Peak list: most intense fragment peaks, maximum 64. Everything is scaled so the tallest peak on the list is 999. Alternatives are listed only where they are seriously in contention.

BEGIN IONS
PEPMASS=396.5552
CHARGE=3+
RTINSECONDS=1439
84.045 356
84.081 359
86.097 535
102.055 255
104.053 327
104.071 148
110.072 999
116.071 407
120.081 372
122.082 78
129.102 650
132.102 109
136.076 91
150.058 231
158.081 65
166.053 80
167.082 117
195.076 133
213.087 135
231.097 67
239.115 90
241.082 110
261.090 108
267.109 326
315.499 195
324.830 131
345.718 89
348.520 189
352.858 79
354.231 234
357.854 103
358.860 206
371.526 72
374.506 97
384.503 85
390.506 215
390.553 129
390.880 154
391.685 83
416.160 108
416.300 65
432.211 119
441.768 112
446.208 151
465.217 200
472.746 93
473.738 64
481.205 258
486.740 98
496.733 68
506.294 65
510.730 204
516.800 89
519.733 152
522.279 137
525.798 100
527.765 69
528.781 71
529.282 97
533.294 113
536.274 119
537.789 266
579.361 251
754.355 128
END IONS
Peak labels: 132.102 -> y1 +L | 416.300 -> y3 +RK | 579.361 -> y4 +Y | 354.231 -> y5^2+ +K | 525.798 -> y8^2+ +EVD | 267.109 -> b2 +HE | 481.205 -> b4 +VD | 528.781 -> b8^2+ | 345.718 -> y5-NH3^2+ | 516.800 -> y8-H2O^2+ | 754.355 -> b6-H2O | 239.115 -> a2 | 390.553 -> precursor-H2O^3+ | 390.880 -> precursor-NH3^3+ | 84.045 -> imm(E-H2O) | 84.081 -> imm(K-NH3) | 86.097 -> imm(L/I) | 102.055 -> imm(E) | 110.072 -> imm(H) | 136.076 -> imm(Y)
Likeliest peptide: HEVDKYRKL, high
PTMs: none | Precursor mass error: -1.8 ppm | Intensity explained: 41% | Backbone bonds with an ion: 6 of 8 | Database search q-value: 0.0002 | Protein match: Zinc finger protein 518A (ZNF518A, Q6AHZ1) | Precursor neutral mass: 1186.644 Da | Order not fixed by the main ion series: V3-D4, R7-K8

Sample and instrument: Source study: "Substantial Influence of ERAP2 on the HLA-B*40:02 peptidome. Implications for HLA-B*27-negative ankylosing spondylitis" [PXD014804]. The biological source of the sample is Homo sapiens. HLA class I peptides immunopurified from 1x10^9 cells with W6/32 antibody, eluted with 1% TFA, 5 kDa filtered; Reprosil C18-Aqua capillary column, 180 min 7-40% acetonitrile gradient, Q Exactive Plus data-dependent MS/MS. Sample conditions: strain: HMy2.C1R transfected with HLA-B*40:02; material: B lymphoblastoid cells; extract: HLA class I-bound peptides (W6/32 immunoaffinity, acid elution). The peptides went into the measurement without being digested by a protease. Fragmentation | HCD.